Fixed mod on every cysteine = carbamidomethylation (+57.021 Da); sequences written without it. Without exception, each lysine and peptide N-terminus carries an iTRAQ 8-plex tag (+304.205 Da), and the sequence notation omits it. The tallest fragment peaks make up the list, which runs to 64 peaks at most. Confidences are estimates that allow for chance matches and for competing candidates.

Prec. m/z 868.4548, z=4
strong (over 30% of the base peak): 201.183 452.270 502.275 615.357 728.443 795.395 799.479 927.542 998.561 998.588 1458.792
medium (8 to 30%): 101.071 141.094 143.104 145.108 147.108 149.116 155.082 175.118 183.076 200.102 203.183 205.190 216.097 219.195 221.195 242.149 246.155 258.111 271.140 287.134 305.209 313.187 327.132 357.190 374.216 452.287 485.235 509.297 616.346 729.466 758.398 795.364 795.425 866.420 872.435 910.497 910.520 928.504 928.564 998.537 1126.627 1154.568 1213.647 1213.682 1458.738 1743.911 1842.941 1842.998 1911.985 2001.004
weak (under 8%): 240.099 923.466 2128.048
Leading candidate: FGGGGDAGSKGPM[Oxidation]VSAQESQAQAILQQAR
Conf.: 99%
Calculated mass: 3469.7833 Da
Error: +1.9 ppm
Share of listed intensity explained: 61%
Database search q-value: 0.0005
Protein: Fibrillar collagen NC1 domain-containing protein (COL5A1, A0ABI7VTR1)
Protein's organism: Felis catus
Observed mass: 3469.790 Da
Residues whose order the peaks leave open: G3-D6, S9-M13, S15-A16, Q17-E18
Labelled peaks: y(7) = 799.479 | y(5) = 615.357 | y(6) = 728.443 | y(8) = 927.542 | y(4) = 502.275 | b(6) = 795.395 | y(9) = 998.561 | b(13) = 1743.911 | y(3) = 374.216 | b(14) = 1842.941 | y(1) = 175.118 | int. AQ = 200.102 | int. SQ = 216.097 | y(3)-NH3 = 357.190 | y(2) = 246.155 | int. SAQ = 287.134 | b(1) = 452.287 | b(13)²⁺ = 872.435 | b(2) = 509.297 | y(10) = 1126.627 | y(11) = 1213.682 | b(15)-H2O = 1911.985 | int. LQ = 242.149 | int. AQA = 271.140 | b(16) = 2001.004 | y(8)-NH3 = 910.520 | int. GP = 155.082 | b(7) = 866.420 | immonium Q = 101.071 | int. QAI = 313.187 | b(8) = 923.466

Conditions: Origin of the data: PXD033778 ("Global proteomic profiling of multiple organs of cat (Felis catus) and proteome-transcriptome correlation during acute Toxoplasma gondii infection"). The sample is from Felis catus. Recorded for this sample: time: 7 days post-infection. Enzymatic digestion was performed using trypsin. Instrument for these spectra: TripleTOF 5600.